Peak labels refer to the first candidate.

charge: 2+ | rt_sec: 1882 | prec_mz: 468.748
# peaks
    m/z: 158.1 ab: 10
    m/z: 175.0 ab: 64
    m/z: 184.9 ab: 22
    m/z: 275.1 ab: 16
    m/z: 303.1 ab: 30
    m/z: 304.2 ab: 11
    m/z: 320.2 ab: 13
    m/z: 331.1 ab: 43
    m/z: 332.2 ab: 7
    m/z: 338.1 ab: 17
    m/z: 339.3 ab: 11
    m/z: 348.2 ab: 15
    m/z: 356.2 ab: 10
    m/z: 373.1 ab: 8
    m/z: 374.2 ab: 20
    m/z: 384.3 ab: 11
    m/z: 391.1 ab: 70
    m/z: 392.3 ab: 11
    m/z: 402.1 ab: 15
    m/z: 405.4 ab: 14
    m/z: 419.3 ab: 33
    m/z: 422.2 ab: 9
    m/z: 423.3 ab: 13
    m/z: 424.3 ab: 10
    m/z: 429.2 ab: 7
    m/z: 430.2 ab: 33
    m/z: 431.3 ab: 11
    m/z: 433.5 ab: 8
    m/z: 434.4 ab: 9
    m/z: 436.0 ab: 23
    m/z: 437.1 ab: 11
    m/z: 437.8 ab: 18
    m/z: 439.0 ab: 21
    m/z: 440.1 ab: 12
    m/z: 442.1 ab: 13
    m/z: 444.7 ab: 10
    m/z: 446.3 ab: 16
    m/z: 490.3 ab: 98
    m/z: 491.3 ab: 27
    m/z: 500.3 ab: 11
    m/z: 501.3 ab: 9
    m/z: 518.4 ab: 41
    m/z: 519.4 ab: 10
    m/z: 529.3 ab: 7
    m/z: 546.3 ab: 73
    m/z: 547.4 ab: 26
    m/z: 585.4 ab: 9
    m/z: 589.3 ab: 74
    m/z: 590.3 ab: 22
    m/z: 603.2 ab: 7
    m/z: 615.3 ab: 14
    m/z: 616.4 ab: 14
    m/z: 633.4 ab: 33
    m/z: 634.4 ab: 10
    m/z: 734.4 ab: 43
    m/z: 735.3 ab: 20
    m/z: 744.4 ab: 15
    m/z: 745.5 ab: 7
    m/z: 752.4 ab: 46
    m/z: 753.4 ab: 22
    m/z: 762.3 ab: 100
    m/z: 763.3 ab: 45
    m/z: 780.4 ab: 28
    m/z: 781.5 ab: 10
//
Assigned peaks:
| m/z | ion |
|---|---|
| 175.0 | y1 |
| 304.2 | y2 |
| 391.1 | y3 |
| 490.3 | y4 |
| 589.3 | y5 |
| 752.4 | y6 |
| 184.9 | b1 |
| 348.2 | b2 |
| 546.3 | b4 |
| 633.4 | b5 |
| 762.3 | b6 |
| 158.1 | y1-NH3 |
| 373.1 | y3-H2O |
| 374.2 | y3-NH3 |
| 331.1 | b2-NH3 |
| 429.2 | b3-H2O |
| 430.2 | b3-NH3 |
| 529.3 | b4-NH3 |
| 615.3 | b5-H2O |
| 744.4 | b6-H2O |
| 320.2 | a2 |
| 419.3 | a3 |
| 392.3 | y3 13C |
| 431.3 | b3-NH3 13C |
| 491.3 | y4 13C |
| 547.4 | b4 13C |
| 590.3 | y5 13C |
| 634.4 | b5 13C |
| 745.5 | b6-H2O 13C |
| 753.4 | y6 13C |
| 763.3 | b6 13C |
Putative peptide: [Formyl]-RYVVSER, 90%
PTMs: formylation on the N-terminus; Molecular formula: C40H65N13O13; Theoretical neutral mass: 935.4825 Da; Observed mass: 935.481 Da; Order not fixed by the main ion series: none

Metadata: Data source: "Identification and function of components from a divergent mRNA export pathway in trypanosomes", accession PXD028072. The sample derives from Trypanosoma cruzi Dm28c. Proteolytic enzyme: trypsin. Source instrument: LTQ Orbitrap XL ETD. The fragment scans are low resolution (about ±0.5 m/z).